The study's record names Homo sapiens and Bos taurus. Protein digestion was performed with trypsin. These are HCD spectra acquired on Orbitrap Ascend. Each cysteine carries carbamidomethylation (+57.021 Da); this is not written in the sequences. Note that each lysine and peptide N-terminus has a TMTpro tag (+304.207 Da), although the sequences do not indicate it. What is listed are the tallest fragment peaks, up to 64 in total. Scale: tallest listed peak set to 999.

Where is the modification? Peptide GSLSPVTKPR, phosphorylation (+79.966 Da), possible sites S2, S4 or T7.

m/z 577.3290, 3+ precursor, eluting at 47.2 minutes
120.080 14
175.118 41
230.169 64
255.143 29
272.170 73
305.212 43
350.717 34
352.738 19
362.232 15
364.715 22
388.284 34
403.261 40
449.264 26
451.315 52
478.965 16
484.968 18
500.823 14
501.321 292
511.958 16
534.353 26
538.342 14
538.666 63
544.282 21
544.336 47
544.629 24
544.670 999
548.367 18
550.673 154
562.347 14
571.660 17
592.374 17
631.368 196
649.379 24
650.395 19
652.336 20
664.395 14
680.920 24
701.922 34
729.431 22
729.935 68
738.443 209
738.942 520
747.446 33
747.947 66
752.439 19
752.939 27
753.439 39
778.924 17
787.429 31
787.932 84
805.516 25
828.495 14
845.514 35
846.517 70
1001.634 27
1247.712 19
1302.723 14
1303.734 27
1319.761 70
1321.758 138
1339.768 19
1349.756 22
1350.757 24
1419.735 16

Compatible with b2 at 449.264 and b3 at 562.347: S4. Not compatible: S2. Fits S4, not T7: y4++ at 403.261, y6++ at 501.321 and y6 at 1001.634. S4 is the site: GSLS(+79.97)PVTKPR.

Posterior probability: 0.99
Fragment annotation: y1 = 175.118, y2-NH3 = 255.143, y2 = 272.170, intact tag = 305.212, y3++ = 352.738, b1 = 362.232, y4++ = 403.261, b2 = 449.264, y6++ = 501.321, a3 = 534.353, b3-H2O = 544.336, p-H3PO4+++ = 544.670, b3 = 562.347, y8-H3PO4++ = 592.374, b4-H3PO4 = 631.368, b8-H3PO4++ = 680.920, y4 = 805.516, y6 = 1001.634